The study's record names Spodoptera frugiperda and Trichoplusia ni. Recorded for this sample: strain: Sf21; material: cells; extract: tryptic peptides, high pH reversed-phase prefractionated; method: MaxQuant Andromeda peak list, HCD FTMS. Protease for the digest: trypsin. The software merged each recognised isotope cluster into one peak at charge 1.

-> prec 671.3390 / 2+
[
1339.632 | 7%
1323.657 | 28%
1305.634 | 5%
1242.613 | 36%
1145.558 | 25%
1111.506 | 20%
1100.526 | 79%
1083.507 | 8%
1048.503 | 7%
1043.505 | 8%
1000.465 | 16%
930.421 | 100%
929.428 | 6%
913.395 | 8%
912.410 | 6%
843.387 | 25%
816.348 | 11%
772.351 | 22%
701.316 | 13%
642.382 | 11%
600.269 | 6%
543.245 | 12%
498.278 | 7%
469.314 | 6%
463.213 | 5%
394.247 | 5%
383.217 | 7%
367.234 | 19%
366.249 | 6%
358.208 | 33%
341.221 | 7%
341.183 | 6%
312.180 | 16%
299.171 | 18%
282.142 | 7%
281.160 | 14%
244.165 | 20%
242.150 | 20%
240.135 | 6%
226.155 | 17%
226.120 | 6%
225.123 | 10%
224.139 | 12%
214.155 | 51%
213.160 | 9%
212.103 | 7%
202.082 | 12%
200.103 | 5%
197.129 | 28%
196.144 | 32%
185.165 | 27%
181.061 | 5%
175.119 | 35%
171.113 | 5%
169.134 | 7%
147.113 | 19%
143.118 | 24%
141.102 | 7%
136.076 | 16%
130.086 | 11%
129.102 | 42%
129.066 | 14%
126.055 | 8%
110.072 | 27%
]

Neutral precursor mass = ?
M = (m/z − 1.00728) × 2 = 1340.663 Da.

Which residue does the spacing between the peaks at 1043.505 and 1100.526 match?
The residue matching the gap of 57.021 is glycine (G), residue mass 57.021.

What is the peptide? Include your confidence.
QIGISATQC(cam)AHR [confident]

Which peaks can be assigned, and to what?
y8+ at 930.421 | y10+ at 1100.526 | a2+ at 214.155 | y1+ at 175.119 | imm H at 110.072 | y7+ at 843.387 | int IG-CO at 143.118 | y6+ at 772.351 | b2+ at 242.150 | b3+ at 299.171 | y2+ at 312.180 | b3-H2O+ at 281.160 | y4+ at 543.245 | b2-H2O+ at 224.139 | b2-NH3+ at 225.123 | y9+ at 1043.505 | y10-NH3+ at 1083.507 | y8-NH3+ at 913.395 | b3-NH3+ at 282.142 | y3+ at 383.217 | y8-H2O+ at 912.410 | b4-H2O+ at 394.247 | int IG at 171.113

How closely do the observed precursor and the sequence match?
The calculated m/z equals 671.3382; accordingly, the error equals +1.1 ppm.